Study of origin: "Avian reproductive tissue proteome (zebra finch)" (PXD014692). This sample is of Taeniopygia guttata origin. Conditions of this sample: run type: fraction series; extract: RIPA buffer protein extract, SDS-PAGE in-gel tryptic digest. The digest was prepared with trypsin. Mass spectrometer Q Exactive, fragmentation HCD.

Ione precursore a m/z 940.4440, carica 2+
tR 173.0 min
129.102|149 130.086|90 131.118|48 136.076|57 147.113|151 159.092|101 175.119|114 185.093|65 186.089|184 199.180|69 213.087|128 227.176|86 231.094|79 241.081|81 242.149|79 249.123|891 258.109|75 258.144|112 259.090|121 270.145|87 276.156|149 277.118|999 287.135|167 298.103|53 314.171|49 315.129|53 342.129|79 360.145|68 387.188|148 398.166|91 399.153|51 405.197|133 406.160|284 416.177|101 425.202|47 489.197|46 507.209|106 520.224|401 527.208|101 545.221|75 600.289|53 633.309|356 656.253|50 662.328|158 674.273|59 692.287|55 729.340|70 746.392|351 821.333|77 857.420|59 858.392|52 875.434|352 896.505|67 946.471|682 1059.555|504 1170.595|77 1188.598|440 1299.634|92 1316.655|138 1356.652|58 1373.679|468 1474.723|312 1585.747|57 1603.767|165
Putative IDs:
  FEETGQELAELLDEEK, 0.99
Modified residues: none
Formula: C81H126N18O33
Precursor error: -0.0 ppm
Matched intensity: 82%
From protein: ADP-ribosylation factor-like protein 3 (ARL3, B5FYQ0)
Protein positions: 100-115
Species: Taeniopygia guttata
Order taken from the database: F1-E2
Explained peaks: 277.118 = b2, 249.123 = a2, 946.471 = y8, 1059.555 = y9, 1373.679 = y12, 1188.598 = y10, 520.224 = y4, 633.309 = y5, 875.434 = y7, 746.392 = y6, 1474.723 = y13, 406.160 = b3, 287.135 = int TGQ, 1603.767 = y14, 147.113 = y1, 276.156 = y2, 129.102 = y1-H2O, 387.188 = y3-H2O, 1316.655 = y11, 405.197 = y3, 259.090 = int EE, 258.144 = y2-H2O, 507.209 = b4, 416.177 = int ETGQ, 1299.634 = y11-NH3, 130.086 = y1-NH3, 227.176 = int LL, 241.081 = int EE-H2O, 821.333 = b7, 1170.595 = y10-H2O, 258.109 = int QE, 199.180 = int LL-CO, 857.420 = y7-H2O, 674.273 = b6-H2O, 1356.652 = y12-NH3, 1585.747 = y14-H2O, 692.287 = b6, 315.129 = int GQE, 314.171 = int ELA, 489.197 = b4-H2O